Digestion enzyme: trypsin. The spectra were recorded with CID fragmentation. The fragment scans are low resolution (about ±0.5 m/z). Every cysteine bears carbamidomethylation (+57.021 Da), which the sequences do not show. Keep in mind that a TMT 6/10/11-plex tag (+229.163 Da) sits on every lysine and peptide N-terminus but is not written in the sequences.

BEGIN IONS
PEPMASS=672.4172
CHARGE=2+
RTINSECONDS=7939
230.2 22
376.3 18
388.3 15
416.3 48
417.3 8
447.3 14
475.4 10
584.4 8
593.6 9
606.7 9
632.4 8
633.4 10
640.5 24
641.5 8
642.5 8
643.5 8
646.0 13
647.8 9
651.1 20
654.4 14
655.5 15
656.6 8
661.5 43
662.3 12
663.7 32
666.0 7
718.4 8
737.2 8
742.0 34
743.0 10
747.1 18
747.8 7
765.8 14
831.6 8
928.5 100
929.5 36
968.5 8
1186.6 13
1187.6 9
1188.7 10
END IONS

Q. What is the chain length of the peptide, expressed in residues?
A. The peptide is 7 residues long.

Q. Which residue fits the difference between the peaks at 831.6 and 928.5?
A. Gap 96.9: proline (P), residue mass 97.1.

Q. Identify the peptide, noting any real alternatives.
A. WPAVWVK
Probability: 99%

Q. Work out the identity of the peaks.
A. y(1) +K 376.3 | y(2) +V 475.4 | y(3) +W 661.5 | y(5) +AV 831.6 | y(6) +P 928.5 | b(1) +W 416.3 | b(3) +PA 584.4 | b(6) +VWV 968.5 | a(1) 388.3 | a(4) 655.5 | parent-H2O^2 663.7 | b(1) iso1 417.3 | y(6) iso1 929.5

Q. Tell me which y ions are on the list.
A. y1, y2, y3, y5 and y6.